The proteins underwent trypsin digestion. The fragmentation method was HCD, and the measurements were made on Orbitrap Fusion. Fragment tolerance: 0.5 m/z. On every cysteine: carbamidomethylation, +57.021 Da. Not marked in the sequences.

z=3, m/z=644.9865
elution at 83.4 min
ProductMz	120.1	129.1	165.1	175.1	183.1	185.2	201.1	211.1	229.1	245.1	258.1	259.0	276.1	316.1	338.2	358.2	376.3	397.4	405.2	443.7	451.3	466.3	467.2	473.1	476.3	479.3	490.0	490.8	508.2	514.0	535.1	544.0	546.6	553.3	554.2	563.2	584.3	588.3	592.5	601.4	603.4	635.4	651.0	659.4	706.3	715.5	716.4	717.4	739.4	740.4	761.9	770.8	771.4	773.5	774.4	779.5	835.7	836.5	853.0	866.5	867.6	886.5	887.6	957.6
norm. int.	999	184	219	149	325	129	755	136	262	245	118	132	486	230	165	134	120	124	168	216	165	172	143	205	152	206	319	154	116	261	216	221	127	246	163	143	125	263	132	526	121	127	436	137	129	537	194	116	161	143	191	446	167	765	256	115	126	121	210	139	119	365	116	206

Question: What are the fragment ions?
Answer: y1 = 175.1, y2 = 338.2, y3 = 451.3, y4 = 588.3, y5 = 716.4, y6 = 773.5, y7 = 886.5, y8 = 957.6, y8++ = 479.3, y9++ = 544.0, y10++ = 601.4, y11++ = 651.0, y12++ = 715.5, y13++ = 779.5, y14++ = 853.0, b2 = 229.1, b3 = 376.3, b2-H2O = 211.1, b3-H2O = 358.2, a2 = 201.1, a4 = 476.3, imm(F) = 120.1, y5 13C = 717.4, y6 13C = 774.4, y7 13C = 887.6

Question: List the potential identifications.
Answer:
1. EVFQEVDEALGQHLYR - 99%

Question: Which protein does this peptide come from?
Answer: Malonyl CoA-acyl carrier protein transacylase (NS319_01665, A0A147I7G8, Sphingomonas sanguinis), residues 29 to 44 (not unique: other genes encoding it, 1).